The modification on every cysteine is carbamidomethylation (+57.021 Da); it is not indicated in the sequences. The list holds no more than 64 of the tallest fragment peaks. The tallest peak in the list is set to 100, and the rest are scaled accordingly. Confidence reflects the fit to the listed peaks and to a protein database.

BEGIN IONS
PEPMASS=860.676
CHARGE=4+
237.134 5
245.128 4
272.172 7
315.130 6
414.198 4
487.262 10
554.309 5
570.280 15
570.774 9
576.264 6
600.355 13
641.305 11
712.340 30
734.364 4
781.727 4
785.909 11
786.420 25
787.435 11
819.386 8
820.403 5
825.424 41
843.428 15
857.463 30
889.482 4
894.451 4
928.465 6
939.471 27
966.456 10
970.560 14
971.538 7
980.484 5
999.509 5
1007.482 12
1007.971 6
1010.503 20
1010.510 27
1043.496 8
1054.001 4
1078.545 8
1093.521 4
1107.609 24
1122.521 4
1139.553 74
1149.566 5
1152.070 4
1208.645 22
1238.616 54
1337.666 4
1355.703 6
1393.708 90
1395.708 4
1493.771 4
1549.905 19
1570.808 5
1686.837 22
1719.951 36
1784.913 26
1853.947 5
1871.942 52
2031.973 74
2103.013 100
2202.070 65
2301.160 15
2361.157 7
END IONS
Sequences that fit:
- VHEFQAINAEVVACSVDSQFTHLAWINTPR (confidence 99%)
Formula: C153H231N43O46S
Theoretical neutral mass: 3438.6779 Da
Share of listed intensity explained: 73%
Bonds covered: 23 of 29
From protein: thioredoxin-dependent peroxiredoxin (prdx4, A3KP44)
Location: 124-153
Residues whose order the peaks leave open: V1-H2, E3-Q5, S18-Q19, N27-T28, P29-R30
Peaks accounted for: 2103.013 [y18], 1139.553 [b10], 2031.973 [y17], 2202.070 [y19], 1238.616 [b11], 1871.942 [y16], 825.424 [b7], 712.340 [b6], 857.463 [y7], 939.471 [b8], 1784.913 [y15], 786.420 [y6], 1107.609 [y9], 1208.645 [y10], 1010.503 [b9], 843.428 [y14²⁺], 570.280 [b10²⁺], 2301.160 [y20], 970.560 [y8], 600.355 [y5], 1007.482 [y17-H2O²⁺], 785.909 [y13²⁺], 641.305 [b5], 487.262 [y4], 1043.496 [y18-NH3²⁺], 819.386 [b15-H2O²⁺], 272.172 [y2], 1007.971 [y17-NH3²⁺], 1355.703 [y11], 315.130 [internal-NAE], 1570.808 [y13], 554.309 [y9²⁺], 1853.947 [y16-H2O], 237.134 [b2], 1337.666 [b12], 1122.521 [b10-NH3], 414.198 [internal-NAEV]

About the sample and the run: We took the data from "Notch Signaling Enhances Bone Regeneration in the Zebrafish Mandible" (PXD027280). The sample derives from Danio rerio. Sample details: material: regenerating mandible tissue. Proteolysis: trypsin. Analysis was carried out on Q Exactive HF. The software merged each recognised isotope cluster into one peak at charge 1.